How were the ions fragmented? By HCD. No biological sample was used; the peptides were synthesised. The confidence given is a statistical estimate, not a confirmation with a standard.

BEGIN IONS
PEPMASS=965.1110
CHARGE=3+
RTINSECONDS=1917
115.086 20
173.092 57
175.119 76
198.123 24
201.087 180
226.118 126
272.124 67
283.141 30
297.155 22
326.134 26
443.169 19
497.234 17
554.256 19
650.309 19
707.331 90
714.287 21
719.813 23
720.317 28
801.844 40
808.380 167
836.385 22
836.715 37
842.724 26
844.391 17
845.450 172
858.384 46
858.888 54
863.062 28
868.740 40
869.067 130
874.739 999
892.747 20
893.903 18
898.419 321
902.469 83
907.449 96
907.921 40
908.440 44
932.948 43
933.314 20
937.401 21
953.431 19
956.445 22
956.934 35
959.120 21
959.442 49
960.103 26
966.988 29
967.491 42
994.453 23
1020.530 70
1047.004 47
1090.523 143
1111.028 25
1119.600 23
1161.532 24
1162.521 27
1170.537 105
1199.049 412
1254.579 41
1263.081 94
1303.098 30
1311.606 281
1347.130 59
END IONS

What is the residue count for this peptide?
Residue count: 27.

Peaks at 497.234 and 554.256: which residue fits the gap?
Delta = 57.022; match: glycine (G) (residue mass 57.021).

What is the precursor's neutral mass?
M = (m/z − 1.00728) × 3 = 2892.311 Da.

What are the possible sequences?
AEAPQGC(cam)SC(cam)ENPRGPYVLVTGATSTDR 0.99

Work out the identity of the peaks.
* 874.74 = y24^3
* 1199.05 = y22^2
* 898.42 = y25^3
* 1311.61 = y24^2
* 201.09 = b2
* 845.45 = y16^2
* 808.38 = y8
* 1090.52 = y20^2
* 226.12 = internal PQ
* 1170.54 = y21^2
* 907.45 = y9
* 1263.08 = y23^2
* 707.33 = y7
* 902.47 = y17^2
* 175.12 = y1
* 1020.53 = y10
* 272.12 = b3
* 1347.13 = y25^2
* 173.09 = a2
* 959.44 = parent-NH3^3
* 1047.00 = y19^2
* 967.49 = y18^2 isotope
* 1303.10 = y24-NH3^2
* 283.14 = internal PQG
* 966.99 = y18^2
* 198.12 = internal PQ-CO
* 1161.53 = y21-H2O^2
* 1119.60 = y11
* 297.16 = internal APQ
* 714.29 = b7
* 937.40 = b17^2
* 650.31 = y6
* 554.26 = b6
* 443.17 = internal PQGC(cam)
* 497.23 = b5